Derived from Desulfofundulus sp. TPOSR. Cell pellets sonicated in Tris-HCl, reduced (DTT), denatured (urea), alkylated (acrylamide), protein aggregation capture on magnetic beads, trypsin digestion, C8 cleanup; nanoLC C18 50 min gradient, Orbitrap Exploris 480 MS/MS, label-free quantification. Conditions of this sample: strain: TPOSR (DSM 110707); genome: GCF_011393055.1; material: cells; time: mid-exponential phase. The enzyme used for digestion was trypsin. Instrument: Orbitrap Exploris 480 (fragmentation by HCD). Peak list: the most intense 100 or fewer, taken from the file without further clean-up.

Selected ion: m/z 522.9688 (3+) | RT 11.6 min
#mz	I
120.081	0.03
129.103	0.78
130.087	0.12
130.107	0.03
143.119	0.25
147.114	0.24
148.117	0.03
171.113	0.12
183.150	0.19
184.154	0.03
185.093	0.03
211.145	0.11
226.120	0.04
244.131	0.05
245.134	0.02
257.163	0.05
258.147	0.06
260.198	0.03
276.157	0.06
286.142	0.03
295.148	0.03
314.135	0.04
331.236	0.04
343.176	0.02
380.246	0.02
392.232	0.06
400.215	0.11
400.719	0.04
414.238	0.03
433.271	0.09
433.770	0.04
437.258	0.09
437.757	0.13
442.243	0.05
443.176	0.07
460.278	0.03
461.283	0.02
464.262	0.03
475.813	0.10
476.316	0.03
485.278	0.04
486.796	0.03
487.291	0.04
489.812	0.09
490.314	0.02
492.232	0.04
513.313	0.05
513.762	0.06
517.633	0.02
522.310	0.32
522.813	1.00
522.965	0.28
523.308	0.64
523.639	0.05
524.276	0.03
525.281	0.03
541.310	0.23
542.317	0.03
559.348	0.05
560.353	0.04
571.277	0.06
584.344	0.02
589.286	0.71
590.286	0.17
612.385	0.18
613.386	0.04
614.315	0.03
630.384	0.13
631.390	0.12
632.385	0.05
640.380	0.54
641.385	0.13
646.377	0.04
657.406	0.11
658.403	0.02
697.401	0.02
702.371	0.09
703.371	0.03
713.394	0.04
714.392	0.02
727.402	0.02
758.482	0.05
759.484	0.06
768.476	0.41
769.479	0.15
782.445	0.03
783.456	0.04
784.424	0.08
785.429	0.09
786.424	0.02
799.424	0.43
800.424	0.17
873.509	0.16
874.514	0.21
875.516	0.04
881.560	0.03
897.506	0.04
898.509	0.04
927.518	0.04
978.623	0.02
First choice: GERVVVKPLPSEEK, firm, 99%
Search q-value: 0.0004; Specificity: one end was not made by the enzyme
Matched peaks: y1-H2O+ = 129.10, y5+ = 589.29, b6+ = 640.38, y7+ = 799.42, b7+ = 768.48, y1+ = 147.11, b5+ = 541.31, internal-PL-CO = 183.15, a6+ = 612.39, y5+ M+1 = 590.29, y7+ M+1 = 800.42, b7+ M+1 = 769.48, b6+ M+1 = 641.39, y1-NH3+ = 130.09, internal-PL = 211.15, y7++ = 400.22, y6+ = 702.37, b8++ = 433.27, b9++ = 489.81, internal-PSEE = 443.18, y5-H2O+ = 571.28, y2-H2O+ = 258.15, y2+ = 276.16, a5+ = 513.31, b4+ = 442.24, b12++ = 646.38, y4+ = 492.23, a6+ M+1 = 613.39, y7++ M+1 = 400.72, y8+ = 927.52, b8++ M+1 = 433.77, internal-PSE = 314.14, y5++ = 295.15, b5+ M+1 = 542.32, y5-H2O++ = 286.14, internal-PLPSE = 524.28, y6+ M+1 = 703.37, y1-H2O+ M+1 = 130.11, y1+ M+1 = 148.12, y8++ = 464.26, internal-PL-CO M+1 = 184.15, internal-PS = 185.09, b9++ M+1 = 490.31, b9+ = 978.62, b3+ = 343.18